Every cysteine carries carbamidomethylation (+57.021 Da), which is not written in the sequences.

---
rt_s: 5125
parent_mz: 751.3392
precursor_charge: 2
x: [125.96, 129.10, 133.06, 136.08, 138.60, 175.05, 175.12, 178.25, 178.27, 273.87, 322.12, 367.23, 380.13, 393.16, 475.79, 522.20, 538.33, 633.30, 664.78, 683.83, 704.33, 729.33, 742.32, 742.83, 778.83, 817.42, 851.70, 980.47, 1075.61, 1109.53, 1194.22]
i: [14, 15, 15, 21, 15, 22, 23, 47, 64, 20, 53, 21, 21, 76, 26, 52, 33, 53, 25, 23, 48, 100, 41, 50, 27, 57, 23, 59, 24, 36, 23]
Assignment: [+43.0058]-MFAEYLASENQR, probable
Formula: C64H96N18O22S
Calculated mass: 1500.6667 Da
Error: -1.9 ppm
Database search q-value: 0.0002
Source protein: Coatomer subunit epsilon (Cope, O89079)
Residues: 86-97
Observed mass: 1500.664 Da
Residues whose order the peaks leave open: S8-Q11
Fragment annotation:
mz,ion
175.12,y1
633.30,y5
704.33,y6
817.42,y7
1109.53,y9
175.05,b1
322.12,b2
393.16,b3
522.20,b4
742.83,prec-NH3^2
136.08,Y immonium

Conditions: The specimen is from Mus musculus. 80S monosomes isolated; proteins extracted in urea buffer, trypsin digested, desalted on tC18 Sep-Pak; nanoLC (Easy-nLC 1200, PepMap C18 trap and 25 cm analytical column) coupled to Orbitrap Fusion Lumos. Experimental condition: material: kidney; time: adult; extract: 80S ribosome (monosome) proteins. Peptides were generated by digestion with trypsin. Acquired on Orbitrap Fusion Lumos with HCD.